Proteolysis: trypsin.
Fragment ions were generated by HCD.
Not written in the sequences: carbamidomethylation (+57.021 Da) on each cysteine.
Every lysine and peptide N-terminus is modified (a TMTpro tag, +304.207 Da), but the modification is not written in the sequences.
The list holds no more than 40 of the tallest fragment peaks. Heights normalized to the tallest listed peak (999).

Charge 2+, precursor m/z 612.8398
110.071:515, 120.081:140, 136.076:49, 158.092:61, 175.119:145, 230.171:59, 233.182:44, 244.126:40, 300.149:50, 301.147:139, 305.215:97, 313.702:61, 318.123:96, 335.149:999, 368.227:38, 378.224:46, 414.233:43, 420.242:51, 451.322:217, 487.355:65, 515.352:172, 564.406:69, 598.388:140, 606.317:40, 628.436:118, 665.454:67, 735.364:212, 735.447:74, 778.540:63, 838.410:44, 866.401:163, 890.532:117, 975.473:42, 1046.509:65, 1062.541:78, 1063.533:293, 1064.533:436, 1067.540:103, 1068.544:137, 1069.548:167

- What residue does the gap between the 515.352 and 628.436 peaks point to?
  The two peaks differ by 113.084; this matches leucine or isoleucine (L/I), residue mass 113.084.

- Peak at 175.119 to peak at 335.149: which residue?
  Here the gap is 160.030, a match for cysteine (C) with carbamidomethylation with its residue mass of 160.031.

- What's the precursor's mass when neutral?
  M = (m/z − 1.00728) × 2 = 1223.665 Da.

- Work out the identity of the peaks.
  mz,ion
175.12,y1 +R
335.15,y2 +C
515.35,b2 +PI
628.44,b3 +I
890.53,b5 +FD
158.09,y1-NH3
318.12,y2-NH3
487.36,a2
120.08,imm F
305.22,tag ion

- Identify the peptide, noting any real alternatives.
  PIIFDCR
Confidence: very likely

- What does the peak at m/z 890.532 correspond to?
  The peak at m/z 890.532 belongs to b5, i.e. the first 5 residues (PIIFD), charge 1+.

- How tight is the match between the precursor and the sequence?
  The calculated m/z equals 612.8401; accordingly, the error equals -0.5 ppm.

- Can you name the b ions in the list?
  b2, b3 and b5.